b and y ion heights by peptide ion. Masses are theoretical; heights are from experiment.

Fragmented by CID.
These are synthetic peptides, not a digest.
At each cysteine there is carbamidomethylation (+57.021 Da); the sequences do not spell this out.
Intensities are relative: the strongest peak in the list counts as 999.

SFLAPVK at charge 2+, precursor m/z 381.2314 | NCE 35
147.113,8 y_1+
235.108,429 b_2+
246.181,2 y_2+
264.181,2 y_5++
337.715,16 y_6++
343.234,33 y_3+
348.192,91 b_3+
414.271,160 y_4+
419.229,22 b_4+
516.282,2 b_5+
527.355,999 y_5+
615.350,16 b_6+
674.424,5 y_6+

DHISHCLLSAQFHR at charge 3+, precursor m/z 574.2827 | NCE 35
175.119,59 y_1+
227.108,22 b_4++
230.127,12 y_3++
253.093,355 b_2+
294.156,64 y_4++
295.638,34 b_5++
312.178,128 y_2+
329.675,62 y_5++
366.177,270 b_3+
373.191,174 y_6++
375.653,249 b_6++
429.733,93 y_7++
432.195,612 b_7++
453.209,311 b_4+
459.246,255 y_3+
486.275,112 y_8++
488.737,751 b_8++
532.253,274 b_9++
566.290,302 y_9++
587.305,330 y_4+
590.268,50 b_5+
631.801,232 b_11++
634.819,136 y_10++
658.342,299 y_5+
678.336,773 y_11++
705.335,81 b_12++
734.878,743 y_12++
745.374,999 y_6+
750.299,128 b_6+
773.865,145 b_13++
803.407,73 y_13++
858.458,323 y_7+
863.383,135 b_7+
971.542,76 y_8+
976.467,78 b_8+
1063.499,13 b_9+
1131.573,10 y_9+
1134.536,6 b_10+
1262.595,2 b_11+
1409.663,10 b_12+

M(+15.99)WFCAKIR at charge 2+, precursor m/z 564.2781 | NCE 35
175.119,99 y_1+
244.171,13 y_4++
288.203,159 y_2+
324.187,9 y_5++
334.122,259 b_2+
397.721,169 y_6++
416.298,141 y_3+
420.680,9 b_6++
477.222,30 b_7++
481.190,249 b_3+
487.335,182 y_4+
490.760,112 y_7++
641.221,36 b_4+
647.366,546 y_5+
712.258,46 b_5+
794.434,999 y_6+
840.353,44 b_6+
953.437,139 b_7+
980.513,82 y_7+

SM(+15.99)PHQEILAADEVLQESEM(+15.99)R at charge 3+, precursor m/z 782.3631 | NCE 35
226.102,3 y_3++
235.075,10 b_2+
235.097,10 b_4++
269.618,4 y_4++
299.126,7 b_5++
322.154,136 y_2+
332.127,4 b_3+
334.139,3 y_5++
398.169,28 y_6++
420.189,11 b_7++
451.197,315 y_3+
454.711,73 y_7++
469.186,16 b_4+
476.731,19 b_8++
504.245,51 y_8++
512.250,69 b_9++
538.229,704 y_4+
547.769,61 b_10++
568.766,24 y_9++
597.245,31 b_5+
605.282,182 b_11++
626.280,52 y_10++
661.798,64 y_11++
667.272,695 y_5+
669.803,561 b_12++
697.317,92 y_12++
719.338,996 b_13++
726.288,109 b_6+
753.859,75 y_13++
775.880,11 b_14++
795.330,630 y_6+
810.401,19 y_14++
839.909,458 b_15++
904.430,999 b_16++
908.414,621 y_7+
938.951,61 y_16++
947.946,566 b_17++
952.456,106 b_8+
1007.481,158 y_17++
1007.483,158 y_8+
1012.467,248 b_18++
1023.493,100 b_9+
1056.007,124 y_18++
1085.985,236 b_19++
1094.530,95 b_10+
1129.525,6 y_19++
1136.525,56 y_9+
1209.557,45 b_11+
1251.552,49 y_10+
1322.589,23 y_11+
1338.599,55 b_12+
1393.626,5 y_12+
1437.668,71 b_13+
1506.710,1 y_13+
1550.752,35 b_14+
1619.795,1 y_14+
1678.811,1 b_15+

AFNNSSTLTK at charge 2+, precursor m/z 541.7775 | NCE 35
219.113,241 b_2+
248.160,108 y_2+
275.166,1 y_5++
333.156,58 b_3+
361.245,65 y_3+
432.725,234 y_8++
447.199,105 b_4+
462.292,92 y_4+
506.259,169 y_9++
534.231,99 b_5+
549.324,181 y_5+
621.263,18 b_6+
636.356,263 y_6+
722.310,12 b_7+
750.399,275 y_7+
835.394,44 b_8+
864.442,999 y_8+
936.442,65 b_9+
1011.511,3 y_9+

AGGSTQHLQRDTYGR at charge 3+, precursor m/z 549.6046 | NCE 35
175.119,25 y_1+
186.087,59 b_3+
198.106,15 y_3++
232.140,17 y_2+
273.119,47 b_4+
306.143,2 y_5++
320.146,12 b_7++
374.167,14 b_5+
384.193,208 y_6++
395.204,93 y_3+
440.717,35 b_9++
448.223,429 y_7++
496.251,199 y_4+
502.226,99 b_6+
504.765,539 y_8++
573.294,978 y_9++
576.281,217 b_11++
611.278,118 y_5+
626.805,39 b_12++
637.323,478 y_10++
639.284,148 b_7+
687.847,882 y_11++
708.337,48 b_13++
731.363,357 y_12++
736.847,63 b_14++
752.369,129 b_8+
759.874,999 y_13++
767.379,8 y_6+
788.385,738 y_14++
880.427,50 b_9+
895.438,5 y_7+

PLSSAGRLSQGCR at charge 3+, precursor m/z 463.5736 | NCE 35
168.078,1 y_2++
175.119,5 y_1+
211.144,115 b_2+
260.618,1 y_4++
298.176,24 b_3+
304.134,1 y_5++
335.150,9 y_2+
335.188,9 b_7++
385.208,8 b_4+
391.730,5 b_8++
392.171,12 y_3+
435.246,14 b_9++
456.245,5 b_5+
467.238,2 y_8++
499.275,5 b_10++
502.756,64 y_9++
513.267,1 b_6+
520.230,8 y_4+
527.786,2 b_11++
546.272,134 y_10++
589.788,999 y_11++
607.262,7 y_5+
646.330,161 y_12++
669.368,2 b_7+
720.346,6 y_6+
782.452,1 b_8+
869.484,1 b_9+
1004.505,2 y_9+
1054.564,1 b_11+

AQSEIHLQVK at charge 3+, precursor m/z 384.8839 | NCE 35
147.113,5 y_1+
200.103,138 b_2+
244.166,1 y_4++
246.181,3 y_2+
287.135,8 b_3+
312.695,14 y_5++
333.664,8 b_6++
369.237,158 y_6++
390.206,1 b_7++
416.178,11 b_4+
433.758,23 y_7++
454.235,3 b_8++
477.274,999 y_8++
487.324,24 y_4+
503.769,5 b_9++
529.262,3 b_5+
541.304,68 y_9++
624.383,14 y_5+
666.321,1 b_6+
737.467,7 y_6+
866.509,1 y_7+
907.463,1 b_8+

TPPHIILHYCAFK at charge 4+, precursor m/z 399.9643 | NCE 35
147.113,5 y_1+
183.113,1 y_3++
199.108,45 b_2+
217.113,10 b_4++
263.128,1 y_4++
273.655,6 b_5++
294.181,5 y_2+
296.160,1 b_3+
303.848,15 b_8+++
313.490,1 y_7+++
330.197,2 b_6++
344.660,39 y_5++
351.185,3 y_8+++
358.203,2 b_9+++
365.218,7 y_3+
388.879,92 y_9+++
411.546,4 b_10+++
413.189,9 y_6++
433.219,25 b_4+
434.566,60 y_10+++
435.225,60 b_11+++
455.269,27 b_8++
466.917,999 y_11+++
484.248,1 b_12+++
499.267,733 y_12+++
525.249,10 y_4+
526.273,34 y_8++
536.801,1 b_9++
546.303,2 b_5+
582.815,52 y_9++
616.816,2 b_10++
651.345,16 y_10++
652.334,27 b_11++
659.388,1 b_6+
688.312,18 y_5+
699.871,7 y_11++
772.472,2 b_7+
825.371,2 y_6+
909.531,1 b_8+
938.455,2 y_7+

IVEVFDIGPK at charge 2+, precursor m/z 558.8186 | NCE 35
213.160,323 b_2+
244.166,21 y_2+
265.153,2 y_5++
301.187,98 y_3+
338.687,17 y_6++
342.202,180 b_3+
388.221,1 y_7++
414.271,74 y_4+
441.271,157 b_4+
452.742,55 y_8++
529.298,100 y_5+
588.339,41 b_5+
676.366,419 y_6+
703.366,40 b_6+
775.435,315 y_7+
816.450,51 b_7+
873.472,28 b_8+
904.477,999 y_8+
970.524,3 b_9+
1003.546,39 y_9+

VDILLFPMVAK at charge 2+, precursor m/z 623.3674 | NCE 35
215.103,20 b_2+
218.150,40 y_2+
317.218,15 y_3+
328.187,185 b_3+
403.236,6 y_7++
441.271,240 b_4+
448.259,15 y_4+
516.320,125 y_9++
545.312,306 y_5+
554.355,637 b_5+
573.833,10 y_10++
692.380,999 y_6+
701.423,189 b_6+
798.476,14 b_7+
805.464,523 y_7+
918.548,180 y_8+
929.516,19 b_8+
1028.585,95 b_9+
1031.632,54 y_9+
1099.622,23 b_10+
1146.659,6 y_10+